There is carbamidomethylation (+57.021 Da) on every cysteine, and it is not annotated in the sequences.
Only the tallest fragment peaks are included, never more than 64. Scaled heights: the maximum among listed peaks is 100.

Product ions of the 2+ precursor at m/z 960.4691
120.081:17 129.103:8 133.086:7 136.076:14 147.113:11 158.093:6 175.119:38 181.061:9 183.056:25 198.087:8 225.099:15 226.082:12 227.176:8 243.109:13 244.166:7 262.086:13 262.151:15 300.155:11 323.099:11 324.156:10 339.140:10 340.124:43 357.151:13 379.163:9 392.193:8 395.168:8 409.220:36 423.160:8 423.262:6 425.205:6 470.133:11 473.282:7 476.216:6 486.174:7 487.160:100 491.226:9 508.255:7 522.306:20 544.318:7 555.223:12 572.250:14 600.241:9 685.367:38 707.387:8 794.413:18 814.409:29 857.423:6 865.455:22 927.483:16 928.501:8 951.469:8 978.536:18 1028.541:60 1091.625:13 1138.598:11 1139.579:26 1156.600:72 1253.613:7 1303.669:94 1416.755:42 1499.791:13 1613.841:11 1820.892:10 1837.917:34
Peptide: QNNM[Oxidation]LFQTIEYIFSR
Match probability: 0.99
Could also be: nothing close
Formula: C86H130N22O26S | Precursor error: -0.6 ppm | Intensity explained: 67% | Measured neutral mass: 1918.924 Da | Order not fixed by the main ion series: Q1-N2, T8-I9
Assigned peaks:
b4-NH3	487.160
y10	1303.669
y9	1156.600
y8	1028.541
b3-NH3	340.124
y11	1416.755
y5	685.367
y1	175.119
y3	409.220
y6	814.409
y9-NH3	1139.579
y4	522.306
F immonium	120.081
b2-H2O	225.099
y2	262.151
Y immonium	136.076
b2	243.109
y12-CH4SO	1499.791
b3	357.151
int. NM[Oxidation]	262.086
b2-NH3	226.082
y13-CH4SO	1613.841
y9-H2O	1138.598
b3-H2O	339.140
b5-NH3	600.241
y3-NH3	392.193
p-H2O++	951.469
b4-H2O	486.174
y1-NH3	158.093

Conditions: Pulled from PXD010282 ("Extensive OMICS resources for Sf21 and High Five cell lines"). The study's record names Spodoptera frugiperda and Trichoplusia ni. The digest was prepared with trypsin. Fragment peaks have been charge-reduced to 1+ wherever their charge could be determined.